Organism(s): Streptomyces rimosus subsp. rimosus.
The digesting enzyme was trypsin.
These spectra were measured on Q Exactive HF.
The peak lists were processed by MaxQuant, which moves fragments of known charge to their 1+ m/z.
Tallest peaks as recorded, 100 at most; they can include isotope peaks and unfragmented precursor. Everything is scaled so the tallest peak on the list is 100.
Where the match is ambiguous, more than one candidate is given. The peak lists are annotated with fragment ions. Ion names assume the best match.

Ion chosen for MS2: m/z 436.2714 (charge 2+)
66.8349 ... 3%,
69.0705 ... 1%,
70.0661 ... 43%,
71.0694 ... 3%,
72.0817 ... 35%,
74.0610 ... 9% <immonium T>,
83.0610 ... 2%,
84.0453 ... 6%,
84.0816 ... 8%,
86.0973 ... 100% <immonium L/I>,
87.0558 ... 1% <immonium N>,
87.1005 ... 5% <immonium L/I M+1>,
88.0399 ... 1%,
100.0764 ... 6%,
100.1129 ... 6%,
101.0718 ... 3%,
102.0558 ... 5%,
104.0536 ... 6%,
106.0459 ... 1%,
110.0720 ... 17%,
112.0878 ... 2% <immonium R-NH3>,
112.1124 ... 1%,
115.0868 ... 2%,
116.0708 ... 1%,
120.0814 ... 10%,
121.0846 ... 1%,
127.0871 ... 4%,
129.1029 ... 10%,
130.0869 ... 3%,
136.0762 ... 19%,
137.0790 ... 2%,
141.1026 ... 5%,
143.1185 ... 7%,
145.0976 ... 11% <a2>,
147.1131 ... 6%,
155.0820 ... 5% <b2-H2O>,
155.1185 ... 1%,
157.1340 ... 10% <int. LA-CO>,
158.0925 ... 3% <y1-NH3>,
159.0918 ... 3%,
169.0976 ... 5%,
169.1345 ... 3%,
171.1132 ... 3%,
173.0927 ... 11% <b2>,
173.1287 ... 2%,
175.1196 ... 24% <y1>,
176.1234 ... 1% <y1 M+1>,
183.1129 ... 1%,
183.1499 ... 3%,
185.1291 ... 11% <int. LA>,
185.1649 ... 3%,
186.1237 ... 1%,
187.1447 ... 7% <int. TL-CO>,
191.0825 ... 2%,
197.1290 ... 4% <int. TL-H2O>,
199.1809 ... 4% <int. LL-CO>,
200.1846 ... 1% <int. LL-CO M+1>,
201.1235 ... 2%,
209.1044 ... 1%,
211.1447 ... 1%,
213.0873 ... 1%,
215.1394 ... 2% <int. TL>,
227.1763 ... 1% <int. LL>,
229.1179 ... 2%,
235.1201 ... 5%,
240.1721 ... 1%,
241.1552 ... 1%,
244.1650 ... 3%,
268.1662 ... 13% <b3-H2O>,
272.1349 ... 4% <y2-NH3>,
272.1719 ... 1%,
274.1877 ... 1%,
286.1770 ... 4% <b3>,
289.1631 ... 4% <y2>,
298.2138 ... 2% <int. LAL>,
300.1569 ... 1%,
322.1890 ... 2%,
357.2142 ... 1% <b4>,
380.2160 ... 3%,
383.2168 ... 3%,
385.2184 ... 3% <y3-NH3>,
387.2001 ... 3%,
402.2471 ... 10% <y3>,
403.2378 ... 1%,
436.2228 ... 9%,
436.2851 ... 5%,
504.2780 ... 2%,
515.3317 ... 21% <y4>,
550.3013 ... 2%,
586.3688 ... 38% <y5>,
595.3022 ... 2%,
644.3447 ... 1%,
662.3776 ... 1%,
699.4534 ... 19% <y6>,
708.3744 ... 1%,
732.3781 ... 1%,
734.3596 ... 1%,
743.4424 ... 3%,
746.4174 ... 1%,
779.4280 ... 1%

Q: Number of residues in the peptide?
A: Number of residues: 8.

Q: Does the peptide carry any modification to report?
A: No, nothing to report.

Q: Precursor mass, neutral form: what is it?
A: (m/z − 1.00728) × 2 = 870.528 Da.

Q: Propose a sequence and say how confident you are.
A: ATLALLNR
Match confidence: 99%
Runners-up: none